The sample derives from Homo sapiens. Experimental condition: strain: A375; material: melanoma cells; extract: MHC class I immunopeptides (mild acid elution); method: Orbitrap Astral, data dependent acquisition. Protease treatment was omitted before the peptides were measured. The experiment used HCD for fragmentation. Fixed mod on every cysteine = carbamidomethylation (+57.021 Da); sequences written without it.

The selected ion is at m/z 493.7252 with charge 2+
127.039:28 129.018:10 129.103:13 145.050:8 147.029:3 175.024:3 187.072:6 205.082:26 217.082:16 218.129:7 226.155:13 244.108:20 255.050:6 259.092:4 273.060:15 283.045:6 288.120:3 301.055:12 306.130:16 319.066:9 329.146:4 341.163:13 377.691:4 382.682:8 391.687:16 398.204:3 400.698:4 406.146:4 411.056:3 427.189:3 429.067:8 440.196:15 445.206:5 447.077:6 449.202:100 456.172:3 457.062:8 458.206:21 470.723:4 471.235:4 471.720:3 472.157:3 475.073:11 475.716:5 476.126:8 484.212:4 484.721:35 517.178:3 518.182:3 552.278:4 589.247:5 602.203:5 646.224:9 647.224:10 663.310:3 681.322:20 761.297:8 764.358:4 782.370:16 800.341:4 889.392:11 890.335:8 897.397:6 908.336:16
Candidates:
1. PKDGPGETDA, very high, 99%
Molecular formula: C40H63N11O18; Calculated mass: 985.4353 Da; Explained intensity: 52%
Fragment matches: 187.072 = y2-H2O, 205.082 = y2, 217.082 = internal TD, 226.155 = b2, 288.120 = y3-H2O, 306.130 = y3, 341.163 = b7(2+), 382.682 = b8-H2O(2+), 391.687 = b8(2+), 398.204 = b4, 440.196 = b9-H2O(2+), 449.202 = b9(2+), 484.721 = precursor-H2O(2+), 552.278 = b6, 589.247 = y6, 663.310 = b7-H2O, 681.322 = b7, 761.297 = y8, 764.358 = b8-H2O, 782.370 = b8, 889.392 = y9, 897.397 = b9